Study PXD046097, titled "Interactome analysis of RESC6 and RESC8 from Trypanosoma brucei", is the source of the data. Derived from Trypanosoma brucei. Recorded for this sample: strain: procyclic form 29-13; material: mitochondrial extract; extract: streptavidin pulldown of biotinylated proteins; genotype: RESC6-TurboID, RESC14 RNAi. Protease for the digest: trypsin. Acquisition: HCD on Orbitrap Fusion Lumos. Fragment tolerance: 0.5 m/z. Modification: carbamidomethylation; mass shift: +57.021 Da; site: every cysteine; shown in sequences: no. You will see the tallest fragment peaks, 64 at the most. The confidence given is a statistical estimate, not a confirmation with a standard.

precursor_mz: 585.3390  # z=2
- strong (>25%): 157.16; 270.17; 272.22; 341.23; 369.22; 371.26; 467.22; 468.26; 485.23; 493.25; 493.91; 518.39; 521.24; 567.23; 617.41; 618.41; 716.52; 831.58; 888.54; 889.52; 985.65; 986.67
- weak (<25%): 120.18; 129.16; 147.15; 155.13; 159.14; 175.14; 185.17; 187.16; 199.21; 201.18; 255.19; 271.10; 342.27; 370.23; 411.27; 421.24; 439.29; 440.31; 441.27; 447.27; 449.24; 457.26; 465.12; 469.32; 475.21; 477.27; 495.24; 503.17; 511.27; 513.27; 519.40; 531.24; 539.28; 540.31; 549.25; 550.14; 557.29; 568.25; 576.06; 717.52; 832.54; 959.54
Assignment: ALPGDVVFVPR 0.99
Modifications: none
Mass error: +2.6 ppm
Share of listed intensity explained: 49%
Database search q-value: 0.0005
Source protein: Uncharacterized protein (Tb05.28F8.800, Q57W22)
Position in protein: 596-606
Peak labels:
| m/z | ion |
|---|---|
| 175.14 | y1 |
| 272.22 | y2 |
| 371.26 | y3 |
| 518.39 | y4 |
| 617.41 | y5 |
| 716.52 | y6 |
| 831.58 | y7 |
| 888.54 | y8 |
| 985.65 | y9 |
| 493.25 | y9 2+ |
| 185.17 | b2 |
| 255.19 | y2-NH3 |
| 157.16 | a2 or y1-H2O |
| 120.18 | immonium F |
| 519.40 | y4 iso1 |
| 618.41 | y5 iso1 |
| 717.52 | y6 iso1 |
| 832.54 | y7 iso1 |
| 889.52 | y8 iso1 |
| 986.67 | y9 iso1 |